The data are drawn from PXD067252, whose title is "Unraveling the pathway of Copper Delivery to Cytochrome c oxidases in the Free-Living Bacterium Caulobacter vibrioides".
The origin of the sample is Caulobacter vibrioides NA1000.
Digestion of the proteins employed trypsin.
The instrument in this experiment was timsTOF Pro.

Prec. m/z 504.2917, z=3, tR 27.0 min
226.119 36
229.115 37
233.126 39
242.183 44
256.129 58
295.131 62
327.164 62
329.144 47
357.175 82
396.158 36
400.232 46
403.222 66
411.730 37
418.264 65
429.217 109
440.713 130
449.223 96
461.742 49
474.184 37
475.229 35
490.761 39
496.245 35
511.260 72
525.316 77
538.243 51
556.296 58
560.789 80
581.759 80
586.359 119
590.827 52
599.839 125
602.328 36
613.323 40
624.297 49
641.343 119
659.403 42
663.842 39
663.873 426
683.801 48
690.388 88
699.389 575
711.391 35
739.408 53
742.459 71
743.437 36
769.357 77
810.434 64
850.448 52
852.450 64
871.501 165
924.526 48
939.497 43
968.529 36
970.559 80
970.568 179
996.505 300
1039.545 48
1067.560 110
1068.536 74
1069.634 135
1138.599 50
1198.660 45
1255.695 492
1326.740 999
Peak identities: {"y4": 418.264, "y6": 586.359, "y7": 742.459, "y8": 871.501, "y9": 970.568, "y10": 1069.634, "y11": 1198.660, "y11²⁺": 599.839, "y12": 1255.695, "y13": 1326.740, "y13²⁺": 663.873, "y14²⁺": 699.389, "b12²⁺": 590.827, "y14-H2O²⁺": 690.388, "PAS internal": 256.129, "PASA internal": 327.164, "AAGE internal": 329.144, "AGEV internal": 357.175}
Best match: IAAGEVVERPASAIK
Confidence in the match: almost certain
Other candidates: none in contention
Formula: C66H115N19O21
Precursor error: +1.2 ppm
Intensity explained: 57%
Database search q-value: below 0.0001
Species: Caulobacter vibrioides